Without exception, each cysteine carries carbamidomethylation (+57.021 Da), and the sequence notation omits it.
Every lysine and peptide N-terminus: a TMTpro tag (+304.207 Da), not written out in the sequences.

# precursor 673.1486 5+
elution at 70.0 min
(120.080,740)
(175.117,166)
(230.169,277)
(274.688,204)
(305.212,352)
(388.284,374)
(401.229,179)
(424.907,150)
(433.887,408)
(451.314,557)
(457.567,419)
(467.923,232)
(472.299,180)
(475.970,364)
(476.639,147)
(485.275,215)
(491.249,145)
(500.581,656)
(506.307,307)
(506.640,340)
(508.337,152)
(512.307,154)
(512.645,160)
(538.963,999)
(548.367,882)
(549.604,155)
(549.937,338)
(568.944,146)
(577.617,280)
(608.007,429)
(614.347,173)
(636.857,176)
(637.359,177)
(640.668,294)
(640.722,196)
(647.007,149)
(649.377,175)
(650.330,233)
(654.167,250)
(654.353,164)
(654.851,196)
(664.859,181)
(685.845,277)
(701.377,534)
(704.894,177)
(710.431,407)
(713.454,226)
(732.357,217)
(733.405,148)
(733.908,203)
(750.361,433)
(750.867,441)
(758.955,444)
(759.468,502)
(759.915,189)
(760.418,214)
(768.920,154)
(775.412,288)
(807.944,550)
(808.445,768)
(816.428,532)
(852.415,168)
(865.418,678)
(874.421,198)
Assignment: KHS[Phospho]EEAEFTPPLKCS[Phospho]PK (prob. 0.99)
Monoisotopic mass: 3360.7337 Da; Explained intensity: 56%; Cleavages seen: 8 of 16; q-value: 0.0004
Peak labels:
(120.080,740) = Imm-F
(175.117,166) = none
(230.169,277) = none
(274.688,204) = y_2 2+
(305.212,352) = intact tag
(388.284,374) = none
(401.229,179) = none
(424.907,150) = none
(433.887,408) = b_5 3+
(451.314,557) = y_1
(457.567,419) = b_6 3+
(467.923,232) = none
(472.299,180) = b_3-H3PO4 2+
(475.970,364) = none
(476.639,147) = none
(485.275,215) = none
(491.249,145) = none
(500.581,656) = b_7 3+
(506.307,307) = none
(506.640,340) = none
(508.337,152) = none
(512.307,154) = none
(512.645,160) = none
(538.963,999) = y_8 3+
(548.367,882) = y_2
(549.604,155) = b_8 3+
(549.937,338) = none
(568.944,146) = none
(577.617,280) = none
(608.007,429) = none
(614.347,173) = none
(636.857,176) = b_6-H3PO4 2+
(637.359,177) = b_6-H3PO4 2+ iso1
(640.668,294) = none
(640.722,196) = none
(647.007,149) = none
(649.377,175) = none
(650.330,233) = b_5 2+
(654.167,250) = none
(654.353,164) = y_5 2+
(654.851,196) = y_5 2+ iso1
(664.859,181) = none
(685.845,277) = b_6 2+
(701.377,534) = b_7-H3PO4 2+
(704.894,177) = none
(710.431,407) = y_7-H3PO4 2+
(713.454,226) = none
(732.357,217) = none
(733.405,148) = none
(733.908,203) = none
(750.361,433) = b_7 2+
(750.867,441) = b_7 2+ iso1
(758.955,444) = y_8-H3PO4 2+
(759.468,502) = none
(759.915,189) = none
(760.418,214) = none
(768.920,154) = none
(775.412,288) = none
(807.944,550) = y_8 2+
(808.445,768) = y_8 2+ iso1
(816.428,532) = none
(852.415,168) = none
(865.418,678) = b_9-H2O 2+
(874.421,198) = b_9 2+

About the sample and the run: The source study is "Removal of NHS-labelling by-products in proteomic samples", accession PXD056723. Species listed for the study: Homo sapiens and Bos taurus. The sample: strain: Expi293; material: cell line tryptic peptides; treatment: pooled quench conditions; extract: phosphopeptide enriched (Zr IMAC); pooled channels: Tris, hydroxylamine, methylamine quench. Protein digestion was performed with trypsin. Which instrument and fragmentation? Orbitrap Ascend and HCD.